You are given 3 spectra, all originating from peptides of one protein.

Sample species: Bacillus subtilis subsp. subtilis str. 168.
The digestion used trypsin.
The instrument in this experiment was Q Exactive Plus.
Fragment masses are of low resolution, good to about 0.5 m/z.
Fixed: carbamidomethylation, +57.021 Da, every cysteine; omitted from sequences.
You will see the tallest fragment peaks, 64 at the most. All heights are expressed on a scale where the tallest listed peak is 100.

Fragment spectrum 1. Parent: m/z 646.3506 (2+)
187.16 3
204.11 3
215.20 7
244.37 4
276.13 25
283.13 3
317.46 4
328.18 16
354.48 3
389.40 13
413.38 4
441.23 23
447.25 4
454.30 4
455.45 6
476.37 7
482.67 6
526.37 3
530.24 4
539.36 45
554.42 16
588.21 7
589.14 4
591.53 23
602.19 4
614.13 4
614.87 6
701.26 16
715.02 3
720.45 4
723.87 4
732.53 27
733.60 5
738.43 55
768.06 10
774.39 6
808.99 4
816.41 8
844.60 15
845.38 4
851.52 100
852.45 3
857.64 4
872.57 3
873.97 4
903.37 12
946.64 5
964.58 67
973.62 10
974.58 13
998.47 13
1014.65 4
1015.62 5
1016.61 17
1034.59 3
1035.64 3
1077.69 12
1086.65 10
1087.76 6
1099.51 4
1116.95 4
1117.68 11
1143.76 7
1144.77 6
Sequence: DVIILM[Oxidation]DSITR (secure, 99%)
Marked peaks: a2 = 187.16 | b2 = 215.20 | y2 = 276.13 | b3 = 328.18 | y3 = 389.40 | a4 = 413.38 | b4 = 441.23 | y4 = 476.37 | y9^2 = 539.36 | b5 = 554.42 | y5 = 591.53 | b6 = 701.26 | y6-18 = 720.45 | y6 = 738.43 | b7 = 816.41 | y7 = 851.52 | y7 M+1 = 852.45 | b8 = 903.37 | y8-18 = 946.64 | y8 = 964.58 | b9-18 = 998.47 | b9 = 1016.61 | y9 = 1077.69 | b10-18 = 1099.51 | b10 = 1117.68

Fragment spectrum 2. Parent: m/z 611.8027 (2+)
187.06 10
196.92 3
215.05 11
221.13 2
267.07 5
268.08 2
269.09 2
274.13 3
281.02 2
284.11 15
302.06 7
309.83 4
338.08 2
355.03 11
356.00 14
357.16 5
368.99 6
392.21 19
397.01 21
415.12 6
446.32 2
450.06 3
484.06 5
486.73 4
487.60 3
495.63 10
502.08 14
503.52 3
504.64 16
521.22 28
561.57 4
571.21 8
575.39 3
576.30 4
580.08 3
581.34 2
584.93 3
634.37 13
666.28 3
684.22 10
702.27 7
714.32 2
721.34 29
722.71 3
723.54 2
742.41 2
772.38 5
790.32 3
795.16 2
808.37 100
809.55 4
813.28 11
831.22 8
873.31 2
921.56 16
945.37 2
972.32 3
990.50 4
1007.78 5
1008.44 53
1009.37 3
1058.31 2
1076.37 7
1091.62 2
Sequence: DVSISSLENMK (secure, 99%)
Marked peaks: a2 = 187.06 | b2 = 215.05 | a3 = 274.13 | b3-18 = 284.11 | b3 = 302.06 | y3 = 392.21 | b4-18 = 397.01 | b4 = 415.12 | b5 = 502.08 | y9^2 = 504.64 | y4 = 521.22 | b6-18 = 571.21 | y5 = 634.37 | b7-18 = 684.22 | b7 = 702.27 | y6 = 721.34 | y7-18 = 790.32 | y7 = 808.37 | y7 M+1 = 809.55 | b8-18 = 813.28 | b8 = 831.22 | y8 = 921.56 | b9 = 945.37 | y9-18 = 990.50 | y9 = 1008.44 | y9 M+1 = 1009.37 | b10 = 1076.37

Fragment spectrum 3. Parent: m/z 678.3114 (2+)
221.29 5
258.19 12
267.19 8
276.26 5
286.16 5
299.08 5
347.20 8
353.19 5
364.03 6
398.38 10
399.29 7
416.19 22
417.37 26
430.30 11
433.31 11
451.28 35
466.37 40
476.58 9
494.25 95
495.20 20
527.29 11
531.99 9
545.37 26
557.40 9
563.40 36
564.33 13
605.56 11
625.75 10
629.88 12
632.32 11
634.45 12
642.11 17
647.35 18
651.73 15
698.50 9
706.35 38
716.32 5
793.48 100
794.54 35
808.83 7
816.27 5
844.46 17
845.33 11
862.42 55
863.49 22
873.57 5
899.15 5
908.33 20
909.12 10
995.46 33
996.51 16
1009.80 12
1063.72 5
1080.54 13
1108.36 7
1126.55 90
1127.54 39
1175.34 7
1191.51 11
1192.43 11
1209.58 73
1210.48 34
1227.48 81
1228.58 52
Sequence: KTMSDSPDFAEK (secure, 99%)
Marked peaks: y2-18 = 258.19 | y2 = 276.26 | y3 = 347.20 | b4-18 = 430.30 | y4 = 494.25 | y4 M+1 = 495.20 | b5-18 = 545.37 | b5 = 563.40 | b5 M+1 = 564.33 | b6-18 = 632.32 | y6 = 706.35 | y7 = 793.48 | y7 M+1 = 794.54 | b8-18 = 844.46 | b8 = 862.42 | b8 M+1 = 863.49 | y8 = 908.33 | y9 = 995.46 | y9 M+1 = 996.51 | b10 = 1080.54 | y10-18 = 1108.36 | y10 = 1126.55 | y10 M+1 = 1127.54 | b11-18 = 1191.51 | b11-18 M+1 = 1192.43 | b11 = 1209.58 | b11 M+1 = 1210.48 | y11 = 1227.48 | y11 M+1 = 1228.58

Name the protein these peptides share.
Transcription termination factor Rho (rho, Q03222).

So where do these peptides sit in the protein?
DVSISSLENMK (3-13), DVIILMDSITR (258-268), KTMSDSPDFAEK (384-395).

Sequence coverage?
That is 34 of 427 residues, so 8%.